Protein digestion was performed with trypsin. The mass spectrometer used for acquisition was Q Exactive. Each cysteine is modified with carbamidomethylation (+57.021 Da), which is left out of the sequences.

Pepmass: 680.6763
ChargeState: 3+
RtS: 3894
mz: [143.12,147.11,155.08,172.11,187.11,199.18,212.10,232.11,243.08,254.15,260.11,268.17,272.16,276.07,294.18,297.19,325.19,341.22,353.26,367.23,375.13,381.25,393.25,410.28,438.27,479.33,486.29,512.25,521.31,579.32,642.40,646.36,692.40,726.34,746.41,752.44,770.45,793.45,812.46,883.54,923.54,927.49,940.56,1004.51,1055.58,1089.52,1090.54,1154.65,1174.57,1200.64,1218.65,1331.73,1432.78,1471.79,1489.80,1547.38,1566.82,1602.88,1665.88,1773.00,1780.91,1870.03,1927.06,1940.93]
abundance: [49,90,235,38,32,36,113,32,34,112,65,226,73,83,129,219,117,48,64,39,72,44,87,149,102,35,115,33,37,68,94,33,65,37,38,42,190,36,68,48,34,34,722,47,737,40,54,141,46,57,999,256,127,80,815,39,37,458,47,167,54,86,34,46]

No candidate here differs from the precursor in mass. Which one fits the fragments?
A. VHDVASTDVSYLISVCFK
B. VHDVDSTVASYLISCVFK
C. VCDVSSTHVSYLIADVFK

Answer: C (VCDVSSTHVSYLIADVFK).

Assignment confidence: 99%
Assigned peaks: y9 1055.58 | y10 1154.65 | y2 294.18 | y1 147.11 | y3 393.25 | b3 375.13 | y5 579.32 | b2 260.11 | y6 692.40 | y16 1780.91 | y15 1665.88 | y17 1940.93 | y14 1566.82 | y11(2+) 646.36 | a2 232.11
Likely also present: LGPGLIGTIYDGIQRPLEK, charge 3, m/z 680.72; its peaks: b3 268.17 | b4 325.19 | b5 438.27 | y4 486.29 | y5 642.40 | y6 770.45 | y7 883.54 | y8 940.56 | y10 1218.65 | y11 1331.73 | y12 1432.78 | y13 1489.80 | y14 1602.88 | y16 1773.00 | y18 1927.06